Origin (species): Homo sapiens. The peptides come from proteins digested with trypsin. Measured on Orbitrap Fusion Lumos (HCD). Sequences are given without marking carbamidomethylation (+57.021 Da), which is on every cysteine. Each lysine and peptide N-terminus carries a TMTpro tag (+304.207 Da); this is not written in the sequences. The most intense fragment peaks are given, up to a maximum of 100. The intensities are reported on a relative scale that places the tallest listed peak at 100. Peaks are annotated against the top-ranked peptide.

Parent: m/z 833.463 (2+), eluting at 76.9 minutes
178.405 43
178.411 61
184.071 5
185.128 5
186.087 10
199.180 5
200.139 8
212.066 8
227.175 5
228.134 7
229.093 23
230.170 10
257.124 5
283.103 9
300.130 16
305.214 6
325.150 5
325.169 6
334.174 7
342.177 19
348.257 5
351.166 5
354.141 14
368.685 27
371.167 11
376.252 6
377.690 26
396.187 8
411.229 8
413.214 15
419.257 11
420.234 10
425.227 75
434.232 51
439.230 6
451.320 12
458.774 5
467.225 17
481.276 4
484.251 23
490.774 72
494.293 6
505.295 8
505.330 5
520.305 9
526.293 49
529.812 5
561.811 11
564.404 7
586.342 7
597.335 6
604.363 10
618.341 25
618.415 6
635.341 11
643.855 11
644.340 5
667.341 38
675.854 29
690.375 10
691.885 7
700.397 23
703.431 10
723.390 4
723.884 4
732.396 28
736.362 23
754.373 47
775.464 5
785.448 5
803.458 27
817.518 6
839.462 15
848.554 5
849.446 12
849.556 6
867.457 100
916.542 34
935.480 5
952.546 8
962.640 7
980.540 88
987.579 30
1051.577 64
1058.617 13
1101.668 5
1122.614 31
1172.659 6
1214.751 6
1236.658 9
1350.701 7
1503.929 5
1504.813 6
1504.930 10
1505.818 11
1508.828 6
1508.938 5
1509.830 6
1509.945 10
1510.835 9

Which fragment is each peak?
419.257,b1 +N
520.305,b2 +T
667.341,b3 +M(+15.99)
754.373,b4 +S
867.457,b5 +L
980.540,b6 +L
1051.577,b7 +A
1122.614,b8 +A
1236.658,b9 +N
1350.701,b10 +N
185.128,y2-H2O
690.375,b4-CH4SO
736.362,b4-H2O
803.458,b5-CH4SO
849.446,b5-H2O
916.542,b6-CH4SO
987.579,b7-CH4SO
1058.617,b8-CH4SO
1172.659,b9-CH4SO
839.462,a5
952.546,a6
257.124,internal AAN
300.130,internal ANN
342.177,internal NNL
371.167,internal AANN
413.214,internal ANNL
305.214,whole tag

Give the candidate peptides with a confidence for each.
NTM(+15.99)SLLAANNLLA (firm)

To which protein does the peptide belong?
Glyoxylate reductase/hydroxypyruvate reductase (GRHPR, Q9UBQ7), residues 303 to 315.

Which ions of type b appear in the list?
b1, b2, b3, b4, b5, b6, b7, b8, b9 and b10.